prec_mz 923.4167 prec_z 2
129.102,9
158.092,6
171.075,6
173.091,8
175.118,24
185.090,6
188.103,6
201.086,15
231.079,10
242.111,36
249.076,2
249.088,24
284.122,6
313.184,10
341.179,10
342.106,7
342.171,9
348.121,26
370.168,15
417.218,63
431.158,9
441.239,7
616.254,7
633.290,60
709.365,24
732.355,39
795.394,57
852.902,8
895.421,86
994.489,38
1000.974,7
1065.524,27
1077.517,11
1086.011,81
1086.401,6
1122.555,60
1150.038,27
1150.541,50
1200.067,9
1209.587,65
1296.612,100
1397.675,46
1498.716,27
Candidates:
#1 AEM[Oxidation]TTSSGAVYVTDNAGR (confidence 99%)
PTMs: oxidation on M3
Calculated mass: 1844.8211 Da
Mass error: -1.2 ppm
Matched intensity: 60%
Bonds covered: 12 of 17
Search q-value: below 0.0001
Source protein: Photosynthesis system II assembly factor Ycf48/Hcf136-like domain-containing protein (PTTT1_LOCUS40653, A0A8J9SFF9)
Protein positions: 196-213
Precursor neutral mass: 1844.819 Da
Stretches of unproven order: A1-E2, T13-D14, N15-G17
Matched peaks:
129.102,9 (?)
158.092,6 (y1-NH3)
171.075,6 (?)
173.091,8 (a2)
175.118,24 (y1)
185.090,6 (?)
188.103,6 (?)
201.086,15 (b2)
231.079,10 (internal M[Oxidation]T-H2O)
242.111,36 (?)
249.076,2 (?)
249.088,24 (internal M[Oxidation]T)
284.122,6 (b3-CH4SO)
313.184,10 (?)
341.179,10 (?)
342.106,7 (?)
342.171,9 (?)
348.121,26 (b3)
370.168,15 (?)
417.218,63 (y4)
431.158,9 (b4-H2O)
441.239,7 (?)
616.254,7 (?)
633.290,60 (y6)
709.365,24 (?)
732.355,39 (y7)
795.394,57 (?)
852.902,8 (?)
895.421,86 (y8)
994.489,38 (y9)
1000.974,7 (?)
1065.524,27 (y10)
1077.517,11 (?)
1086.011,81 (?)
1086.401,6 (?)
1122.555,60 (y11)
1150.038,27 (?)
1150.541,50 (?)
1200.067,9 (?)
1209.587,65 (y12)
1296.612,100 (y13)
1397.675,46 (?)
1498.716,27 (y15)

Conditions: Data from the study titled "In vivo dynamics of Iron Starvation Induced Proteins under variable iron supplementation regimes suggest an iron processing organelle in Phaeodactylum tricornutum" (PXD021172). This sample is of Phaeodactylum tricornutum origin. Experimental condition: material: cells. For digestion, trypsin was used. Tandem mass spectra were obtained on Q Exactive Plus.